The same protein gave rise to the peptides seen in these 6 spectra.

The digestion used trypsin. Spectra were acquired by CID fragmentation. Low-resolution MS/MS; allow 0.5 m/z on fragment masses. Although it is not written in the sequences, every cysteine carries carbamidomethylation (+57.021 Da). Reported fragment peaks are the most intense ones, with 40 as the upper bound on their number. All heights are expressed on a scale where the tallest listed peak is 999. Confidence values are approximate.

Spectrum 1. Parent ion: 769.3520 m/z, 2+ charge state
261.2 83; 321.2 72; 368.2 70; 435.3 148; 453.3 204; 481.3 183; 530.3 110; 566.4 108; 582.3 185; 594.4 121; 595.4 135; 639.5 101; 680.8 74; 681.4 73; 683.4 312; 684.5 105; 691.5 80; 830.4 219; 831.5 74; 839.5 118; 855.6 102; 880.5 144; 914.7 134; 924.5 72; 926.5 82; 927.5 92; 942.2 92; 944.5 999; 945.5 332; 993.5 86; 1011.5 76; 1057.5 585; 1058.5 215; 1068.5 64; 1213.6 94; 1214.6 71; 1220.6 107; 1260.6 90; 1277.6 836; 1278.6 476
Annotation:
y3 321.2
y4 435.3
y5 582.3
y6 683.4
y7 830.4
y8 944.5
y9 1057.5
y10 1220.6
y11 1277.6
y11^2+ 639.5
b2 261.2
b4 481.3
b5 594.4
y8-H2O 926.5
y8-NH3 927.5
y11-NH3 1260.6
b6-NH3 691.5
a4 453.3
a5 566.4
y6 isotope 684.5
y7 isotope 831.5
y8 isotope 945.5
y9 isotope 1058.5
y11 isotope 1278.6
Hits:
1. LM(ox)GYINM(ox)TFNSSK, probability 99%

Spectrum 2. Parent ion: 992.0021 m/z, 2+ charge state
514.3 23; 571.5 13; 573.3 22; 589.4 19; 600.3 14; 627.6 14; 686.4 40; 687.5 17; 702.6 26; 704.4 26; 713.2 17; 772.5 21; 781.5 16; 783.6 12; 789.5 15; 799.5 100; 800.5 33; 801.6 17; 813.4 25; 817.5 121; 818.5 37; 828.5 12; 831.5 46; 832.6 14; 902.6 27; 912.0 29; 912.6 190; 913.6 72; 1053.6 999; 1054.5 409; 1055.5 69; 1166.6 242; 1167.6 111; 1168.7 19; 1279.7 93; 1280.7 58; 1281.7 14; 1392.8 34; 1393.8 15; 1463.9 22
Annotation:
y4 600.3
y6 828.5
y8 1053.6
y9 1166.6
y10 1279.7
y11 1392.8
y12 1463.9
b7 704.4
b8 817.5
b6-H2O 573.3
b7-H2O 686.4
b8-H2O 799.5
b9-H2O 912.6
a9 902.6
b7-H2O isotope 687.5
b8-H2O isotope 800.5
b8 isotope 818.5
y8 isotope 1054.5
y9 isotope 1167.6
y10 isotope 1280.7
y11 isotope 1393.8
Hits:
1. EVGSFALLIPQDLYM(ox)DR, probability 99%

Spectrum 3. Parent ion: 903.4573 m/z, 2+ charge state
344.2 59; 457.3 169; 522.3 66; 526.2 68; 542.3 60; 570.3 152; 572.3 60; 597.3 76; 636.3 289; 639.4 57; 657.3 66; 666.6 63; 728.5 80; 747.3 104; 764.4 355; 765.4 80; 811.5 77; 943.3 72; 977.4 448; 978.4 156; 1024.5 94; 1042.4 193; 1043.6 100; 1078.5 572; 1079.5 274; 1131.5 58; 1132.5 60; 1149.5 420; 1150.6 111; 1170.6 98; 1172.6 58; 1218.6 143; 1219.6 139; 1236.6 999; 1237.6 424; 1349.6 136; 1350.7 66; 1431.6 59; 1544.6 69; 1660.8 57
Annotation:
y4 522.3
y5 636.3
y6 764.4
y8 977.4
y9 1078.5
y10 1149.5
y11 1236.6
y12 1349.6
b4 457.3
b5 570.3
b6 657.3
b7 728.5
b10 1042.4
b11 1170.6
b13 1431.6
b14 1544.6
y6-NH3 747.3
y10-H2O 1131.5
y10-NH3 1132.5
y11-H2O 1218.6
y12-H2O^2+ 666.6
b6-H2O 639.4
b8-H2O 811.5
b10-H2O 1024.5
a5 542.3
y6 isotope 765.4
y8 isotope 978.4
b10 isotope 1043.6
y9 isotope 1079.5
y10 isotope 1150.6
y11 isotope 1237.6
y12 isotope 1350.7
Hits:
1. LDLDISATNVQNM(ox)IDK, probability 99%

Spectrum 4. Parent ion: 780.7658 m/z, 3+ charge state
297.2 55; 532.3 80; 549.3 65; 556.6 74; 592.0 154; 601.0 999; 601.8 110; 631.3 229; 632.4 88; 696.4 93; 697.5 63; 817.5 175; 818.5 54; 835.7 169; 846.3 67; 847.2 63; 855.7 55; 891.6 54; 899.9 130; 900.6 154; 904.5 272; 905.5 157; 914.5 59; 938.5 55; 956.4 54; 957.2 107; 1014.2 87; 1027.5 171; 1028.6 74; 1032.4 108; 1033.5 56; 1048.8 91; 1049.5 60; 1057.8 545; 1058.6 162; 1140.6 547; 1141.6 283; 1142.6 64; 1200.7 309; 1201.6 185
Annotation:
y5 532.3
y6 631.3
y8 817.5
y9 904.5
y10 1032.4
y12 1200.7
y12^2+ 601.0
y16^2+ 835.7
y17^2+ 899.9
y18^2+ 956.4
y19^2+ 1014.2
y20^2+ 1057.8
b9 1027.5
b10 1140.6
b16^2+ 855.7
y12-H2O^2+ 592.0
y6 isotope 632.4
y8 isotope 818.5
y9 isotope 905.5
b9 isotope 1028.6
y10 isotope 1033.5
b10 isotope 1141.6
y12 isotope 1201.6
Hits:
1. LISDLENNKIPAQSSVVNLASK, probability 99%

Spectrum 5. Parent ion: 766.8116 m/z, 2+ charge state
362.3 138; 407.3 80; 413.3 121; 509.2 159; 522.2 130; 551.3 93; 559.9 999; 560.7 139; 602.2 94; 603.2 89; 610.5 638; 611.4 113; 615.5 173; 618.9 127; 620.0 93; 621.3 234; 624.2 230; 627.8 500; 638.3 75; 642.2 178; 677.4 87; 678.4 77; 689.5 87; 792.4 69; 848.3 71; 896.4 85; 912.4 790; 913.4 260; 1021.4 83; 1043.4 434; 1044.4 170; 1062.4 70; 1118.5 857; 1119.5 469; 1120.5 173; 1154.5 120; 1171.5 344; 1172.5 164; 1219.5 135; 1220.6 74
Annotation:
y4 509.2
y5 624.2
y7 912.4
y8 1043.4
y8^2+ 522.2
y9 1171.5
b5 621.3
y3 or b3 362.3
b9-NH3 or y9-NH3 1154.5
y7 isotope 913.4
y8 isotope 1044.4
y9 isotope 1172.5
Hits:
1. TLM(ox)QMCQDM(ox)SQK, probability 99%

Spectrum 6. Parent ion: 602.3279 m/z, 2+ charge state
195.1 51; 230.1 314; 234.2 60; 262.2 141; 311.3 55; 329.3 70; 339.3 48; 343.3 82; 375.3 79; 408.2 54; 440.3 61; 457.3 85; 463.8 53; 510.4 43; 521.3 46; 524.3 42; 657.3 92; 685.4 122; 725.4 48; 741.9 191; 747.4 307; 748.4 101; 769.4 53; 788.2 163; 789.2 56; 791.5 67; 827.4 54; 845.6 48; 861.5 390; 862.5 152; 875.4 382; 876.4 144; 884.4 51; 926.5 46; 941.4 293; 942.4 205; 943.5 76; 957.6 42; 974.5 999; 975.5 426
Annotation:
y2 262.2
y3 375.3
y7 747.4
y8 861.5
y9 974.5
b2 230.1
b3 343.3
b4 457.3
y9-NH3 957.6
b4-NH3 440.3
y7 isotope 748.4
y8 isotope 862.5
y9 isotope 975.5
Hits:
1. TQLNFPGAISR, probability 99%

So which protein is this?
Uncharacterized protein (Bd2212, Q6ML11, Bdellovibrio bacteriovorus).

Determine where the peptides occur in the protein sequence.
EVGSFALLIPQDLYMDR (228-244), TLMQMCQDMSQK (376-387), LISDLENNKIPAQSSVVNLASK (617-638), LDLDISATNVQNMIDK (676-691), LMGYINMTFNSSK (724-736), TQLNFPGAISR (737-747).

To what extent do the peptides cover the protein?
Sequence coverage: 91/995 residues, 9%.